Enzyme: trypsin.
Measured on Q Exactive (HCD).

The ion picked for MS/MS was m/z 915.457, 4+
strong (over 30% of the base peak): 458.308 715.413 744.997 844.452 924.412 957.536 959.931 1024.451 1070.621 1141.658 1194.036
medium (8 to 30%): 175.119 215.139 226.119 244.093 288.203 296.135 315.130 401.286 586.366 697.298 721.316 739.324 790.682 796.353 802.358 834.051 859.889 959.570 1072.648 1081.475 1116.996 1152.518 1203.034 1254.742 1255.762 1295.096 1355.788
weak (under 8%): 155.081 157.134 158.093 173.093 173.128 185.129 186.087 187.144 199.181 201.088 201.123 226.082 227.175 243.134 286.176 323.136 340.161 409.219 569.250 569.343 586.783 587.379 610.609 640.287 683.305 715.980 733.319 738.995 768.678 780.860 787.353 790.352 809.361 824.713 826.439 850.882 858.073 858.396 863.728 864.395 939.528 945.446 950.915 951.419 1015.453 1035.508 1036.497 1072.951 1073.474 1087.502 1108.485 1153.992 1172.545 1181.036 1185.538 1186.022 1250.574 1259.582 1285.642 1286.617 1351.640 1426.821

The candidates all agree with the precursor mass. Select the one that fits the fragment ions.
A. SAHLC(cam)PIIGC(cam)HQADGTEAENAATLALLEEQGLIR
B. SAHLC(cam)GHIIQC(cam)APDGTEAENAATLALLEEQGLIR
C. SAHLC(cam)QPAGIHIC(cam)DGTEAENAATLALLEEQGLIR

Option C. b and y ion matches: 36 for A, 36 for B and 39 for C.

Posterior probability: 99%
Peak assignments:
| m/z | ion |
|---|---|
| 155.081 | int(AT-18) |
| 157.134 | int(LA-28) |
| 158.093 | y1-17 |
| 173.093 | int(AT) |
| 175.119 | y1 |
| 185.129 | int(LA) |
| 186.087 | int(NA) |
| 187.144 | int(TL-28) |
| 199.181 | int(LL-28) |
| 201.088 | int(EA) |
| 215.139 | int(TL) |
| 226.082 | int(EN-18) |
| 226.119 | int(QP) |
| 227.175 | int(LL) |
| 243.134 | int(LE) |
| 244.093 | int(EN) |
| 286.176 | int(ATL) |
| 288.203 | y2 |
| 296.135 | b3 |
| 315.130 | int(AEN) |
| 401.286 | y3 |
| 409.219 | b4 |
| 458.308 | y4 |
| 569.250 | b5 |
| 569.343 | y5-17 |
| 586.366 | y5 |
| 586.783 | b11(2+) |
| 640.287 | b18(3+) |
| 683.305 | b19(3+) |
| 715.413 | y6 |
| 721.316 | b20(3+) |
| 744.997 | b21(3+) |
| 768.678 | b22(3+) |
| 780.860 | b14(2+) |
| 802.358 | b23(3+) |
| 809.361 | b15(2+) |
| 826.439 | y7-18 |
| 844.452 | y7 |
| 850.882 | b16-18(2+) |
| 859.889 | b16(2+) |
| 863.728 | b25(3+) |
| 924.412 | b17(2+) |
| 939.528 | y8-18 |
| 950.915 | b18-18(2+) |
| 951.419 | b18-17(2+) |
| 957.536 | y8 |
| 959.931 | b18(2+) |
| 1015.453 | b19-18(2+) |
| 1024.451 | b19(2+) |
| 1035.508 | b10 |
| 1070.621 | y9 |
| 1072.951 | b20-17(2+) |
| 1081.475 | b20(2+) |
| 1108.485 | b21-17(2+) |
| 1116.996 | b21(2+) |
| 1141.658 | y10 |
| 1152.518 | b22(2+) |
| 1194.036 | b23-18(2+) |
| 1203.034 | b23(2+) |
| 1250.574 | b24-18(2+) |
| 1254.742 | y11 |
| 1259.582 | b24(2+) |
| 1285.642 | b12 |
| 1295.096 | b25(2+) |
| 1351.640 | b26(2+) |
| 1355.788 | y12 |
| 1426.821 | y13 |